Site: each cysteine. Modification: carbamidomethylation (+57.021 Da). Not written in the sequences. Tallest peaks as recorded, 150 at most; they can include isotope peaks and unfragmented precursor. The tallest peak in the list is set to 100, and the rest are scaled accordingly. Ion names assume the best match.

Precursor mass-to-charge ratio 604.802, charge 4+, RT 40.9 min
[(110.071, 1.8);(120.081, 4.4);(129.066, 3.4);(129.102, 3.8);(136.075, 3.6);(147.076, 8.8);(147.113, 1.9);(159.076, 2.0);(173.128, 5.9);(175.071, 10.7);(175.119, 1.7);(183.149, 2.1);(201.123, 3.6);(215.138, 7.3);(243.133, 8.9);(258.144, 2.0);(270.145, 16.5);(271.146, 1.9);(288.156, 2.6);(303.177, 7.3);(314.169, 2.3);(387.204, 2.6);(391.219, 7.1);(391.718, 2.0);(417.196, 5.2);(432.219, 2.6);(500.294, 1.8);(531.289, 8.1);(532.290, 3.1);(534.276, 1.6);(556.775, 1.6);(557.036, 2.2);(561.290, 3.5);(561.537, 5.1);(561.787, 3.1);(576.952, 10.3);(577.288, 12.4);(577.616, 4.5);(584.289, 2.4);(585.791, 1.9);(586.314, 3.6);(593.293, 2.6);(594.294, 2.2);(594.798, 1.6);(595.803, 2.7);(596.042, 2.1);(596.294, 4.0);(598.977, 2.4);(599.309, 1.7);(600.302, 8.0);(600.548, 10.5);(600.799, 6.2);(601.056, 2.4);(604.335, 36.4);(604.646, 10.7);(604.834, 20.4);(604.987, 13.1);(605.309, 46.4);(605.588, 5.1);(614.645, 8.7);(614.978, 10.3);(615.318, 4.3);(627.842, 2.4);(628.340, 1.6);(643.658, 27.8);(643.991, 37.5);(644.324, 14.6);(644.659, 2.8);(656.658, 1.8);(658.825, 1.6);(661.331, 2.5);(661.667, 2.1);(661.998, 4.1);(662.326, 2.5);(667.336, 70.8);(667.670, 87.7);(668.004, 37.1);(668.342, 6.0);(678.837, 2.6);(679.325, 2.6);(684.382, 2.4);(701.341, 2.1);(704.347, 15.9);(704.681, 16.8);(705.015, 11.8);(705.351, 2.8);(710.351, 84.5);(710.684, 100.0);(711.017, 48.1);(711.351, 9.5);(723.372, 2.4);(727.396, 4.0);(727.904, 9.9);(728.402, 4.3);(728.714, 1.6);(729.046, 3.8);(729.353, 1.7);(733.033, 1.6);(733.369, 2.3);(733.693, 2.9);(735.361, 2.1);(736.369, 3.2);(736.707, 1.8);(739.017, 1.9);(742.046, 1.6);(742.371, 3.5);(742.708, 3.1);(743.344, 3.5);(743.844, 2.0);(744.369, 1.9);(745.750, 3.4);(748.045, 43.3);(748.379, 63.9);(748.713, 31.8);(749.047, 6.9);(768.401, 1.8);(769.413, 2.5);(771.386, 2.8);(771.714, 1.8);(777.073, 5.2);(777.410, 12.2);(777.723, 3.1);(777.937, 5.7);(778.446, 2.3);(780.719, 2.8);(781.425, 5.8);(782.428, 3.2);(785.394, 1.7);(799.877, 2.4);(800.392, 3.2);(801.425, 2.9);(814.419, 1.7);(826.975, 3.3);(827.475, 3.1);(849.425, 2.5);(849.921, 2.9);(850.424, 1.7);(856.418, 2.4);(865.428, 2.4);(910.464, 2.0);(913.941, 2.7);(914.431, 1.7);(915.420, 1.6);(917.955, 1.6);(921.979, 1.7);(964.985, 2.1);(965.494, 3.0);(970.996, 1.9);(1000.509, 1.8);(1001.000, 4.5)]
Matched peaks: 110.071: imm H; 136.075: imm Y; 147.076: a2; 159.076: int(AS); 173.128: int(SL-CO); 175.071: b2; 175.119: y1; 201.123: int(SL); 215.138: int(LE-CO); 243.133: int(LE); 258.144: int(SLG); 270.145: b3-H2O; 271.146: b3-H2O iso1; 288.156: b3; 303.177: y2; 314.169: int(LEA); 391.219: y6++; 391.718: y6++ iso1; 417.196: b4; 432.219: y3; 531.289: y4; 532.290: y4 iso1; 576.952: y14+++; 577.288: y14+++ iso1; 600.302: parent-H2O++++; 600.548: parent-NH3++++; 600.799: parent-NH3++++ iso1; 614.645: y15+++; 614.978: y15+++ iso1; 615.318: y15+++ iso2; 643.658: y16+++; 643.991: y16+++ iso1; 644.324: y16+++ iso2; 644.659: y16+++ iso3; 667.336: y17+++; 667.670: y17+++ iso1; 668.004: y17+++ iso2; 668.342: y17+++ iso3; 710.351: y18+++; 710.684: y18+++ iso1; 711.017: y18+++ iso2; 711.351: y18+++ iso3; 748.045: y19+++; 748.379: y19+++ iso1; 748.713: y19+++ iso2; 749.047: y19+++ iso3; 781.425: y6; 782.428: y6 iso1; 856.418: y14-NH3++; 964.985: y16++; 965.494: y16++ iso1; 1000.509: y17++
Best match: SSLEASLGRAQENYEHLVEQR
Estimated confidence: secure, 99%
Mods: none
Explained intensity: 67%
Bonds covered: 11 of 20
Measured neutral mass: 2415.179 Da
Residues the ladder does not order: G8-E15, H16-L17

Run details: Conditions of this sample: run type: standard. MS/MS fragmentation: HCD. Sample: chemically synthesised peptides.